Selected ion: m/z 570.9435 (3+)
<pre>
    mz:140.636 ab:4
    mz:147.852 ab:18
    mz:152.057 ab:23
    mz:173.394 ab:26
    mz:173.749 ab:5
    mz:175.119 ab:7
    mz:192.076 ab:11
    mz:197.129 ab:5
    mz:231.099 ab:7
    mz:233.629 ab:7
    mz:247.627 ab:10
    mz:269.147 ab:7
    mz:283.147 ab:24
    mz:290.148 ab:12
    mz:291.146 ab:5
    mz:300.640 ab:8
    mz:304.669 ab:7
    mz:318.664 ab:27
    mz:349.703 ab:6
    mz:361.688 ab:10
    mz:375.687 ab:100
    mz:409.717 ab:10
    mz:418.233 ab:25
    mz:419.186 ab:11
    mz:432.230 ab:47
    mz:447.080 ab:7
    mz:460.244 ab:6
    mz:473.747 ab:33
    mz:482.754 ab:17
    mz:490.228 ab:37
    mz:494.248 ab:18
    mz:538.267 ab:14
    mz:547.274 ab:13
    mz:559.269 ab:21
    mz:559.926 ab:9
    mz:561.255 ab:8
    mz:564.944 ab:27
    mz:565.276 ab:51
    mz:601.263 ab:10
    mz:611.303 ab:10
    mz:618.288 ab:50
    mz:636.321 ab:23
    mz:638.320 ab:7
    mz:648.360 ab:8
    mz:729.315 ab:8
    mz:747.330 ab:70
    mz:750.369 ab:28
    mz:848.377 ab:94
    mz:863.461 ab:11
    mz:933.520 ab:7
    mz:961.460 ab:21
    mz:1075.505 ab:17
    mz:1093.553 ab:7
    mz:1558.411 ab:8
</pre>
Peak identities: 175.119 -> y1 | 290.148 -> y2 | 419.186 -> y3 | 490.228 -> y4 | 618.288 -> y5 | 747.330 -> y6 | 848.377 -> y7 | 961.460 -> y8 | 1075.505 -> y9 | 494.248 -> b4 | 247.627 -> b4(2+) | 283.147 -> b5(2+) | 636.321 -> b6 | 318.664 -> b6(2+) | 750.369 -> b7 | 375.687 -> b7(2+) | 863.461 -> b8 | 432.230 -> b8(2+) | 482.754 -> b9(2+) | 1093.553 -> b10 | 547.274 -> b10(2+) | 611.303 -> b11(2+) | 601.263 -> y5-NH3 | 300.640 -> y5-H2O(2+) | 729.315 -> y6-H2O | 473.747 -> b9-H2O(2+) | 538.267 -> b10-H2O(2+) | 564.944 -> parent-H2O(3+) | 231.099 -> TQ[Deamidated] internal | 565.276 -> parent-H2O(3+) isotope
Candidate peptides:
#1 AREHAANLTQ[Deamidated]QAEN[Deamidated]R (near certain, 99%)
PTMs: deamidation on Q10 and deamidation on N14 | Error: +0.3 ppm | Explained intensity: 76% | Bonds covered: 11 of 14

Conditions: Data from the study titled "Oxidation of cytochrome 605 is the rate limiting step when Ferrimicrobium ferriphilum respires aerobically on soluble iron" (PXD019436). The sample was taken from Ferrimicrobium acidiphilum DSM 19497. Experimental condition: run type: fraction series; strain: DSM 19497; material: cells; fraction: basic reverse phase fraction 02. The proteins had been digested by trypsin. Instrument: Orbitrap Fusion; fragmentation: HCD.